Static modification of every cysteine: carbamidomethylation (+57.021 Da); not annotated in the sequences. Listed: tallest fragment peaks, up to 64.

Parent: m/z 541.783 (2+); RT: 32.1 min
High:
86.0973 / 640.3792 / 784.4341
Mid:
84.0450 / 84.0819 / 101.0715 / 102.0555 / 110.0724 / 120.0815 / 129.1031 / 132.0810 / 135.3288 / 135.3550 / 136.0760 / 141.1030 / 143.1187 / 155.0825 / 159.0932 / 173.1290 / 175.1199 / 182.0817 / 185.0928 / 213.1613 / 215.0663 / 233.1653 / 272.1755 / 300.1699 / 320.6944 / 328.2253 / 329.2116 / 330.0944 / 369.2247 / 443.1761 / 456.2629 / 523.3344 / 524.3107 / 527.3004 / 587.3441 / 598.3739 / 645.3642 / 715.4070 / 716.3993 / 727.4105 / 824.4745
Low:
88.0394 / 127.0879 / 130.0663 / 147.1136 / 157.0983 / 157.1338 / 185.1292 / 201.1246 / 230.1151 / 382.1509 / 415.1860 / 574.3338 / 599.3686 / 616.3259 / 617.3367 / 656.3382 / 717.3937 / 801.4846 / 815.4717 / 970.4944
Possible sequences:
1) [Formyl]-ADDILASPPR - probable, 85%
2) something else - outside chance, 15%
Mods: formylation on the N-terminus; Chemical formula: C46H75N13O17; Intensity explained: 37%; Cleavages seen: 8 of 9
Peak identities: 86.10: imm. L/I, 640.38: y6, 527.30: y5, 175.12: y1, 320.69: y6^2, 272.18: y2, 330.09: b3, 456.26: y4, 369.22: y3, 443.18: b4, 215.07: b2, 88.04: imm. D, 415.19: a4

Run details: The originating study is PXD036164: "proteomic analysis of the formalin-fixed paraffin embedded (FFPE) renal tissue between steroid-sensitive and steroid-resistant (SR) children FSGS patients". Biological source: Homo sapiens. Digested with trypsin. Spectra were recorded on Q Exactive HF using HCD fragmentation.